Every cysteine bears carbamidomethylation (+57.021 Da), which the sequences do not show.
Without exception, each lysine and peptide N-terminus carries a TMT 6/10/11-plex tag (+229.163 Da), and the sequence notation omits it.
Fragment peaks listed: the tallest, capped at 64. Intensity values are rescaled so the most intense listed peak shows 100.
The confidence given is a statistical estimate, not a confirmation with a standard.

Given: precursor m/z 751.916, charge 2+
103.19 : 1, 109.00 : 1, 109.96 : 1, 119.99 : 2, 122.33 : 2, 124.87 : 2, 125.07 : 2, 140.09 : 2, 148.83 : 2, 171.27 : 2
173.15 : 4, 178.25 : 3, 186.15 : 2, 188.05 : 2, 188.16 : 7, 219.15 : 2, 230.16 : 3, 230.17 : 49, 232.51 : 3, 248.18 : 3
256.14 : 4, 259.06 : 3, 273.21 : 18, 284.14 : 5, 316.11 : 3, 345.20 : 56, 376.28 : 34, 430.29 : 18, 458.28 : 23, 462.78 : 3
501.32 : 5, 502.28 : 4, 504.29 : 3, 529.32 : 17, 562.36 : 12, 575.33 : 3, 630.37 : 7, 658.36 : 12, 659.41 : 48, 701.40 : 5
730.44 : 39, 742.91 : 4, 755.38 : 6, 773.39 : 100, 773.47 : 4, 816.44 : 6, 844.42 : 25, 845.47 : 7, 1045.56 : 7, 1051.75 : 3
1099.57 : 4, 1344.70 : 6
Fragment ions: 230.17: tag ion; 256.14: int. PW-CO; 284.14: int. PW; 316.11: int. AED; 345.20: b1; 376.28: y1; 430.29: a2; 458.28: b2; 501.32: a3; 529.32: b3; 562.36: y2; 630.37: a4; 658.36: b4; 659.41: y3; 730.44: y4; 742.91: precursor-H2O++; 755.38: b5-H2O; 773.39: b5; 816.44: a6; 844.42: b6; 845.47: y5; 1045.56: y7
Sequence: DLAEDAPWK
Confidence: 99%
Could also be: -
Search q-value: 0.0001
Observed mass: 1501.817 Da

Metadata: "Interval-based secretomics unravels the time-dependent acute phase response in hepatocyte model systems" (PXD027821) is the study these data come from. The sample analysed here came from Homo sapiens. Experimental condition: material: secretome (cell culture supernatant). Digestion of the proteins employed trypsin. Analysis was carried out on Q Exactive.